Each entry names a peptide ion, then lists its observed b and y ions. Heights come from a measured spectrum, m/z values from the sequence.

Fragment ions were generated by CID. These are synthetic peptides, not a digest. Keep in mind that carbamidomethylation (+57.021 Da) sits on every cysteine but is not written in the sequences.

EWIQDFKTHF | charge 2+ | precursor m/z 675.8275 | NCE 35
303.145	248	y(2)
316.129	372	b(2)
340.182	49	y(5)++
404.193	232	y(3)
429.213	132	b(3)
461.725	117	y(7)++
474.235	12	b(7)++
518.267	605	y(8)++
524.759	19	b(8)++
532.288	353	y(4)
557.272	75	b(4)
593.288	999	b(9)++
611.306	502	y(9)++
679.356	159	y(5)
794.383	776	y(6)
819.367	82	b(6)
922.442	718	y(7)
947.462	39	b(7)
1035.526	564	y(8)
1048.510	115	b(8)
1185.569	35	b(9)
1221.605	1	y(9)

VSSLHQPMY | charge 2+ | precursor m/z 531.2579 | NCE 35
182.081	312	y(1)
187.108	66	b(2)
274.140	6	b(3)
313.122	78	y(2)
326.674	4	b(6)++
375.201	66	b(7)++
387.224	12	b(4)
394.692	29	y(6)++
410.174	275	y(3)
438.208	144	y(7)++
440.721	825	b(8)++
481.724	86	y(8)++
524.283	26	b(5)
538.233	50	y(4)
652.341	324	b(6)
675.292	97	y(5)
749.394	84	b(7)
788.376	44	y(6)
875.408	346	y(7)
880.435	999	b(8)
962.440	110	y(8)

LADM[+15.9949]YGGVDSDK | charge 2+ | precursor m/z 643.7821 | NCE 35
185.128	26	b(2)
262.140	44	y(2)
300.155	121	b(3)
339.159	1	y(7)++
349.172	182	y(3)
420.690	5	y(8)++
447.191	149	b(4)
464.199	386	y(4)
494.208	86	y(9)++
551.721	749	y(10)++
563.267	71	y(5)
587.240	221	y(11)++
610.254	243	b(5)
620.289	241	y(6)
667.276	58	b(6)
677.310	999	y(7)
724.297	25	b(7)
823.365	172	b(8)
840.373	720	y(8)
938.392	134	b(9)
987.409	214	y(9)
1025.424	36	b(10)
1102.436	526	y(10)
1140.451	74	b(11)
1173.473	121	y(11)

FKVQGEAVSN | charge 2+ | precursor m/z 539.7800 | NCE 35
220.093	342	y(2)
276.171	151	b(2)
319.161	67	y(3)
345.184	5	b(6)++
375.239	76	b(3)
380.703	15	b(7)++
390.198	164	y(4)
430.237	93	b(8)++
466.246	82	y(9)++
473.753	160	b(9)++
503.298	334	b(4)
519.241	38	y(5)
560.319	44	b(5)
576.262	277	y(6)
689.362	364	b(6)
704.321	91	y(7)
760.399	215	b(7)
803.389	179	y(8)
859.467	999	b(8)
931.484	35	y(9)
946.499	362	b(9)

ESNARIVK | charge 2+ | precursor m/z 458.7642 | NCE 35
147.113	324	y(1)
217.082	53	b(2)
246.181	173	y(2)
258.187	24	y(4)++
279.635	26	b(5)++
331.125	137	b(3)
336.177	54	b(6)++
350.727	155	y(6)++
359.265	90	y(3)
385.711	119	b(7)++
394.243	746	y(7)++
402.162	182	b(4)
515.366	98	y(4)
558.263	131	b(5)
586.404	116	y(5)
671.347	266	b(6)
700.446	192	y(6)
770.416	999	b(7)
787.478	211	y(7)

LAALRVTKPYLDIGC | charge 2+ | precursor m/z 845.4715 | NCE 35
236.070	2	y(2)
256.166	17	b(3)
349.154	55	y(3)
369.250	9	b(4)
427.285	14	b(8)++
464.181	42	y(4)
475.811	8	b(9)++
483.242	10	y(8)++
525.351	169	b(5)
533.766	12	y(9)++
557.343	48	b(10)++
577.265	64	y(5)
583.300	12	y(10)++
613.885	124	b(11)++
624.419	151	b(6)
661.350	27	y(11)++
671.398	757	b(12)++
717.892	57	y(12)++
725.467	452	b(7)
727.940	508	b(13)++
740.328	70	y(6)
753.411	120	y(13)++
756.451	112	b(14)++
837.381	490	y(7)
853.562	999	b(8)
950.615	24	b(9)
965.476	134	y(8)
1066.524	61	y(9)
1113.678	143	b(10)
1165.592	44	y(10)
1226.762	233	b(11)
1321.693	28	y(11)
1341.789	186	b(12)
1434.777	7	y(12)
1454.873	13	b(13)
1505.814	8	y(13)
1511.894	13	b(14)
1576.852	1	y(14)

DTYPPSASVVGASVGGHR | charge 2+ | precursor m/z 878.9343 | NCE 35
312.178	1	y(2)
369.199	3	y(3)
380.145	1	b(3)
420.228	1	y(9)++
426.221	14	y(4)
477.198	4	b(4)
513.278	1	y(11)++
525.289	9	y(5)
548.797	1	y(12)++
574.251	2	b(5)
592.313	2	y(13)++
612.321	32	y(6)
640.839	12	y(14)++
661.283	3	b(6)
683.358	13	y(7)
689.365	999	y(15)++
732.320	19	b(7)
740.380	75	y(8)
770.897	85	y(16)++
819.352	7	b(8)
821.421	57	y(17)++
839.448	61	y(9)
918.420	13	b(9)
938.517	21	y(10)
1017.489	19	b(10)
1025.549	56	y(11)
1074.510	4	b(11)
1096.586	17	y(12)
1145.547	10	b(12)
1183.618	8	y(13)
1232.579	4	b(13)
1280.671	49	y(14)
1331.648	3	b(14)
1377.723	45	y(15)
1388.669	4	b(15)
1445.691	1	b(16)
1540.787	1	y(16)
1582.750	6	b(17)

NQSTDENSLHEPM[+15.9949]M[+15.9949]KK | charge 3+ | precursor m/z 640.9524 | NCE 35
243.109	70	b(2)
275.208	9	y(2)
285.143	2	y(4)++
330.141	25	b(3)
333.669	17	y(5)++
398.191	8	y(6)++
422.243	10	y(3)
431.188	4	b(4)
466.720	20	y(7)++
523.262	19	y(8)++
546.215	28	b(5)
563.742	23	b(10)++
569.279	38	y(4)
623.800	414	y(10)++
628.263	21	b(11)++
666.331	33	y(5)
675.258	79	b(6)
676.789	9	b(12)++
688.321	110	y(11)++
745.834	122	y(12)++
750.307	9	b(13)++
789.301	15	b(7)
795.374	13	y(6)
796.358	447	y(13)++
823.825	17	b(14)++
839.874	999	y(14)++
876.333	16	b(8)
903.904	2	y(15)++
932.433	10	y(7)
989.417	6	b(9)
1045.517	5	y(8)
1126.476	4	b(10)
1132.549	1	y(9)
1255.519	1	b(11)

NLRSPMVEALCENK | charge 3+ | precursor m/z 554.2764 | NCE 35
195.603	4	y(3)++
228.134	42	b(2)
236.137	5	b(4)++
261.156	119	y(2)
275.618	15	y(4)++
284.664	26	b(5)++
332.160	53	y(5)++
350.184	115	b(6)++
367.679	119	y(6)++
384.235	56	b(3)
390.198	153	y(3)
399.718	395	b(7)++
432.200	190	y(7)++
464.239	818	b(8)++
471.267	56	b(4)
481.734	485	y(8)++
499.758	999	b(9)++
547.254	75	y(9)++
550.229	114	y(4)
568.320	42	b(5)
636.315	270	b(11)++
663.313	498	y(5)
699.361	499	b(6)
700.837	312	b(12)++
717.347	211	y(12)++
734.350	398	y(6)
773.889	36	y(13)++
798.429	268	b(7)
863.393	311	y(7)
927.472	147	b(8)
962.461	57	y(8)
998.509	90	b(9)
1093.502	1	y(9)
1111.593	26	b(10)
1271.624	1	b(11)

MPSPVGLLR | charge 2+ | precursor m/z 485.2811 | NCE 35
175.119	39	y(1)
229.101	200	b(2)
279.192	24	y(5)++
288.203	38	y(2)
316.133	295	b(3)
327.719	255	y(6)++
371.235	510	y(7)++
401.287	32	y(3)
413.185	10	b(4)
419.761	999	y(8)++
458.309	304	y(4)
512.254	30	b(5)
557.377	151	y(5)
569.275	7	b(6)
654.430	769	y(6)
682.359	12	b(7)
741.462	594	y(7)
795.443	22	b(8)
838.515	540	y(8)

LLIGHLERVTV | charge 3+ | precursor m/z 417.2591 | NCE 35
118.086	1	y(1)
219.134	2	y(2)
227.175	97	b(2)
267.674	1	b(5)++
318.202	1	y(3)
324.216	1	b(6)++
340.259	4	b(3)
358.719	6	y(6)++
397.281	1	b(4)
427.248	15	y(7)++
455.759	45	y(8)++
466.787	1	b(8)++
474.303	1	y(4)
512.301	999	y(9)++
516.322	1	b(9)++
534.340	2	b(5)
566.846	2	b(10)++
568.843	79	y(10)++
603.346	4	y(5)
716.430	4	y(6)
853.489	1	y(7)
910.510	1	y(8)

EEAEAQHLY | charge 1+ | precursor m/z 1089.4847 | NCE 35
330.130	1	b(3)
432.224	107	y(3)
459.172	2	b(4)
530.209	9	b(5)
560.283	23	y(4)
631.320	64	y(5)
658.268	26	b(6)
760.362	37	y(6)
795.327	325	b(7)
831.400	110	y(7)
908.411	999	b(8)
960.442	32	y(8)

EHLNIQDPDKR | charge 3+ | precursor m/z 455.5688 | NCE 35
152.111	178	y(2)++
175.119	61	y(1)
209.624	2	y(3)++
247.622	5	b(4)++
258.150	365	y(4)++
267.109	58	b(2)
303.214	164	y(2)
304.164	53	b(5)++
315.664	70	y(5)++
368.193	11	b(6)++
379.693	181	y(6)++
380.193	181	b(3)
418.241	44	y(3)
425.706	11	b(7)++
436.235	191	y(7)++
493.257	569	y(8)++
494.236	55	b(4)
515.294	110	y(4)
531.746	74	b(9)++
549.799	999	y(9)++
595.794	19	b(10)++
607.320	39	b(5)
618.328	9	y(10)++
630.321	76	y(5)
735.378	15	b(6)
758.379	16	y(6)
850.405	37	b(7)
871.463	1	y(7)
1062.485	32	b(9)

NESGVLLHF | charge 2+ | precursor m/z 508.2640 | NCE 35
166.086	23	y(1)
244.093	457	b(2)
265.160	1	y(4)++
303.145	115	y(2)
331.125	91	b(3)
343.205	4	y(6)++
386.721	5	y(7)++
388.146	19	b(4)
416.229	121	y(3)
425.725	186	b(8)++
451.243	24	y(8)++
487.215	186	b(5)
529.313	354	y(4)
600.299	54	b(6)
628.382	60	y(5)
685.403	272	y(6)
713.383	38	b(7)
772.435	999	y(7)
850.442	72	b(8)
901.478	5	y(8)